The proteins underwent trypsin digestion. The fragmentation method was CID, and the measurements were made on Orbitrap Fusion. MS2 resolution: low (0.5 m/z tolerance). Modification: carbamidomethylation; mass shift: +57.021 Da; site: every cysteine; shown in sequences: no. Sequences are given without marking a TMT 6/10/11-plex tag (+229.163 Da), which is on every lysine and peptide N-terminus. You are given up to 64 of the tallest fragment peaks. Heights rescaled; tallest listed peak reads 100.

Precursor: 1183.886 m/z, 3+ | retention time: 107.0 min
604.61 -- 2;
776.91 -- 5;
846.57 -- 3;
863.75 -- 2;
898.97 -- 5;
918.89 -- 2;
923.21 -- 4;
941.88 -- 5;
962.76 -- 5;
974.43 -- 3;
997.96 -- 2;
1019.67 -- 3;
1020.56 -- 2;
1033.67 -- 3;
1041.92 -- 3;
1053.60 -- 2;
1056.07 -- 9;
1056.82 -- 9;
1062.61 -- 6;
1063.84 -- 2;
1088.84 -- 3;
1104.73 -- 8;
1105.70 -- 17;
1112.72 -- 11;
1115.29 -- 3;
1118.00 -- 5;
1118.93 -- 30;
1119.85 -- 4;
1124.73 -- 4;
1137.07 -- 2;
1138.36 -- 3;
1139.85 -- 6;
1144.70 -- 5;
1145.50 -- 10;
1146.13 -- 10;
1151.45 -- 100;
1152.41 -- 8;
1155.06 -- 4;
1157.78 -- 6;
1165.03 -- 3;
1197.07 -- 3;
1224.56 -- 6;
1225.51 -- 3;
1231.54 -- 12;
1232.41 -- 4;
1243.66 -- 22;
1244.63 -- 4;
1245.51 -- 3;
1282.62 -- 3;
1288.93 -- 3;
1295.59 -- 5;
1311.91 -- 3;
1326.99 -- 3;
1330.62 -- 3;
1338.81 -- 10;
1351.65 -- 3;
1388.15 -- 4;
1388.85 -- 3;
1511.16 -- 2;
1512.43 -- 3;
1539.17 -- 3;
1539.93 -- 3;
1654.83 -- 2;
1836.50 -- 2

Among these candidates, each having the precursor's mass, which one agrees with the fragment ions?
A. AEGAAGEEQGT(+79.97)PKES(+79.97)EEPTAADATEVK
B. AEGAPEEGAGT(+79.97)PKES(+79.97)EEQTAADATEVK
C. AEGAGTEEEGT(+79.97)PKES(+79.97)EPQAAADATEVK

C fits best. In terms of matched b and y ions, the counts are 5 for A, 6 for B and 10 for C.

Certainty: 0.95
Ions assigned:
y3	604.61
y7	962.76
y8	1033.67
y9	1104.73
y15 2+	1056.82
y19 2+	1288.93
y11-H2O	1311.91
b11-H3PO4	1243.66
b15-H3PO4 2+	997.96
b22-H3PO4 2+	1338.81
b26-H3PO4 2+	1539.17
prec-H3PO4 3+	1151.45
b11-H3PO4 isotope	1244.63